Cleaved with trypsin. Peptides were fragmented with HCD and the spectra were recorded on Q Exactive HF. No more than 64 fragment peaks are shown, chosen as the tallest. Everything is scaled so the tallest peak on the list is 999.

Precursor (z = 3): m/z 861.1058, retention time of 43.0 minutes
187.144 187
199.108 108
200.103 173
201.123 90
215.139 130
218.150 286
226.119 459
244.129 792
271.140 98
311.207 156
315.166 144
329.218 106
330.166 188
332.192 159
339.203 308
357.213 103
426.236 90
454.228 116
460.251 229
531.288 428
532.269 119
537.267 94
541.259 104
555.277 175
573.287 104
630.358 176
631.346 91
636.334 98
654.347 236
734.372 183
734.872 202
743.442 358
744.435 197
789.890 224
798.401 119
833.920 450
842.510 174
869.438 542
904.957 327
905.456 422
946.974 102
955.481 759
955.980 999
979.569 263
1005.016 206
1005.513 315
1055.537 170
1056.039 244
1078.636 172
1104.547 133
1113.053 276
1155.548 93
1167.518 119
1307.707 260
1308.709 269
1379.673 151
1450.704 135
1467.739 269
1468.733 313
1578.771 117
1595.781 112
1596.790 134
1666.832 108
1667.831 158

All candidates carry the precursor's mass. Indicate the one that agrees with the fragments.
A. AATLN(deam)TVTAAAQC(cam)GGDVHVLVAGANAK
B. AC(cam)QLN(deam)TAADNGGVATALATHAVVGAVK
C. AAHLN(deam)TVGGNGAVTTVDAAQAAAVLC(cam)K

A (AATLN(deam)TVTAAAQC(cam)GGDVHVLVAGANAK). b and y ion matches: 24 for A, 1 for B and 0 for C.

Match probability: 0.98
Matched peaks: y20(2+)+i (955.980), b3 (244.129), y20(2+) (955.481), y18(2+) (869.438), b3-H2O (226.119), y17(2+) (833.920), y6 (531.288), y19(2+)+i (905.456), y8 (743.442), y19(2+) (904.957), y21(2+)+i (1005.513), y15+i (1468.733), b4-H2O (339.203), y2 (218.150), y23(2+) (1113.053), y14+i (1308.709), y15 (1467.739), y10 (979.569), y14 (1307.707), y22(2+)+i (1056.039), y5 (460.251), y16-NH3(2+) (789.890), y21(2+) (1005.016), y15(2+)+i (734.872), internal TLN(deam) (330.166), internal TL-CO (187.144), y15(2+) (734.372), y7 (630.358), b6-H2O (555.277), y9 (842.510), internal AQ (200.103), y11 (1078.636), y22(2+) (1055.537), y3 (332.192), y17+i (1667.831), y3-NH3 (315.166), y15-NH3 (1450.704), y23-NH3(2+) (1104.547), internal TL (215.139), y16(2+) (798.401), y16-NH3 (1578.771), b5-H2O (454.228), y17 (1666.832), a4 (329.218), b6 (573.287), b4 (357.213), y20-NH3(2+) (946.974), internal AAQ (271.140), y2-NH3 (201.123)